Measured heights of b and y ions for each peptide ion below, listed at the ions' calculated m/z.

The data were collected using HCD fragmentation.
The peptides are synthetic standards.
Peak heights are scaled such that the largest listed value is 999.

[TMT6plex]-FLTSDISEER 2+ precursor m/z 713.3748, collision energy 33
175.119 609 y1
304.162 919 y2
377.239 480 b1
433.204 20 y3
490.323 310 b2
520.236 70 y4
591.370 150 b3
633.320 999 y5
678.402 60 b4
748.347 50 y6
793.429 999 b5
835.379 110 y7
906.513 170 b6
936.427 210 y8
993.545 150 b7
1049.511 280 y9
1122.588 250 b8
1251.631 150 b9

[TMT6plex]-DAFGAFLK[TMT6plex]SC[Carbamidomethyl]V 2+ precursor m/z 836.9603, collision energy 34
278.117 30 y2
345.197 999 b1
416.234 599 b2
563.303 380 b3
620.324 320 b4
654.889 579 b8++
691.361 450 b5
698.405 220 b9++
722.407 400 y4
778.421 140 b10++
835.491 180 y5
838.430 549 b6
951.514 290 b7
982.559 180 y6
1053.596 100 y7
1110.618 260 y8
1257.686 110 y9
1328.723 140 y10

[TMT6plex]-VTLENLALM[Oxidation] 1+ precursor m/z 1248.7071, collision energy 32
166.053 20 y1
279.137 30 y2
329.239 160 b1
350.174 10 y3
430.286 200 b2
543.370 200 b3
672.413 470 b4
786.456 779 b5
899.540 809 b6
970.577 999 b7
1083.661 420 b8

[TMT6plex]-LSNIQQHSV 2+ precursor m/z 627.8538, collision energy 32
118.086 20 y1
205.118 50 y2
342.177 500 y3
343.254 60 b1
430.286 40 b2
470.236 70 y4
525.798 569 b7++
544.329 360 b3
569.314 699 b8++
598.294 30 y5
657.413 390 b4
785.472 639 b5
913.530 999 b6

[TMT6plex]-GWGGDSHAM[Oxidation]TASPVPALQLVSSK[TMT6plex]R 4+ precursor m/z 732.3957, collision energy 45
175.119 300 y1
266.692 20 y2++
287.192 150 b1
310.208 30 y3++
463.720 380 b7++
473.271 110 b2
499.238 220 b8++
523.830 30 y7++
530.292 80 b3
532.377 30 y2
572.756 80 b9++
580.372 70 y8++
587.314 110 b4
615.890 20 y9++
619.409 30 y3
664.417 569 y10++
702.341 999 b5
706.441 110 y4
713.951 40 y11++
762.477 60 y12++
789.373 859 b6
805.509 120 y5
805.993 50 y13++
918.593 100 y6
926.432 100 b7
997.469 30 b8
1046.652 110 y7
1159.736 90 y8
1230.773 80 y9
1327.826 509 y10
1426.894 40 y11
1523.947 60 y12

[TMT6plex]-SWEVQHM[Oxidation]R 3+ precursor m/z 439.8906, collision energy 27
175.119 68 y1
230.110 91 y3++
317.202 45 b1
322.154 114 y2
343.674 136 y5++
459.213 431 y3
498.759 68 b6++
503.282 295 b2
587.272 295 y4
632.324 999 b3
686.340 68 y5
731.393 250 b4
859.451 91 b5

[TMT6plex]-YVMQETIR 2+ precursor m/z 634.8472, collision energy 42
175.119 999 y1
288.203 130 y2
389.251 330 y3
393.234 639 b1
492.302 679 b2
518.293 60 y4
623.342 569 b3
646.352 70 y5
751.401 330 b4
777.392 160 y6
876.461 170 y7
880.444 300 b5
981.491 80 b6

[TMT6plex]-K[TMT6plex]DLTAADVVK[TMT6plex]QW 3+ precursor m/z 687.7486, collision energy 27
205.097 40 y1
333.156 121 y2
351.731 729 b2++
408.273 189 b3++
458.797 216 b4++
494.316 297 b5++
529.834 418 b6++
587.348 999 b7++
636.882 729 b8++
686.416 580 b9++
690.414 472 y3
789.482 297 y4
865.045 229 b10++
888.550 229 y5
1003.577 148 y6
1074.615 108 y7
1145.652 81 y8
1173.688 40 b7
1246.699 54 y9
1359.783 81 y10

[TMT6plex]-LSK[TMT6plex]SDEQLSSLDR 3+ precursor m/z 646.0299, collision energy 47
175.119 999 y1
290.146 70 y2
343.254 190 b1
394.276 50 b3++
403.230 40 y3
430.286 100 b2
437.792 30 b4++
490.262 70 y4
495.305 430 b5++
559.827 200 b6++
577.294 90 y5
623.856 150 b7++
680.398 20 b8++
690.378 50 y6
818.437 50 y7
947.479 110 y8
989.603 20 b5
1149.538 20 y10

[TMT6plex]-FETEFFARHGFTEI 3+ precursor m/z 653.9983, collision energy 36
132.102 330 y1
261.145 40 y2
362.192 40 y3
377.239 140 b1
506.281 340 b2
607.329 390 b3
629.327 629 b8++
697.856 220 b9++
703.341 30 y6
726.367 829 b10++
736.371 999 b4
799.901 450 b11++
850.425 170 b12++
859.442 70 y7
883.440 340 b5
914.946 260 b13++
930.479 130 y8
1030.508 40 b6
1077.548 130 y9
1101.545 40 b7
1224.616 30 y10
1257.646 30 b8

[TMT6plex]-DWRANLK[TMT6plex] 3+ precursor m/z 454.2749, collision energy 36
344.192 90 b3++
345.197 549 b1
376.276 280 y1
415.774 20 y5++
436.732 40 b5++
489.360 110 y2
493.274 10 b6++
508.814 999 y6++
531.276 90 b2
674.440 130 y4
758.415 10 b4

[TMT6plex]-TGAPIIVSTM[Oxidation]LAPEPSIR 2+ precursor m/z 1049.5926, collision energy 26
175.119 130 y1
331.218 190 b1
388.239 100 b2
459.276 999 b3
472.288 529 y4
669.413 200 b5
698.383 350 y6
769.420 110 y7
782.497 210 b6
820.458 60 y15++
881.566 170 b7
968.598 60 b8
1217.620 100 y11
1316.688 70 y12
1329.765 40 b11
1400.802 120 b12
1429.772 70 y13
1639.909 160 y15

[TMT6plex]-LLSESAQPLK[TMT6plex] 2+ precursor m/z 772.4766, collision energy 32
343.254 490 b1
376.276 410 y1
456.338 310 b2
489.360 30 y2
543.370 150 b3
586.413 999 y3
672.413 230 b4
714.471 120 y4
759.445 210 b5
785.508 120 y5
830.482 240 b6
872.540 200 y6
958.541 619 b7
1001.583 90 y7
1055.593 20 b8
1088.615 260 y8
1168.677 100 b9
1201.699 230 y9

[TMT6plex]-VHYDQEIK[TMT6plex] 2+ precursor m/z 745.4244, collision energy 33
329.239 999 b1
376.276 809 y1
466.298 549 b2
489.360 360 y2
501.248 70 b6++
581.309 669 y7++
618.402 190 y3
629.361 200 b3
744.388 999 b4
746.461 989 y4
861.488 539 y5
872.446 100 b5
1001.489 340 b6
1024.551 609 y6
1114.573 220 b7
1161.610 819 y7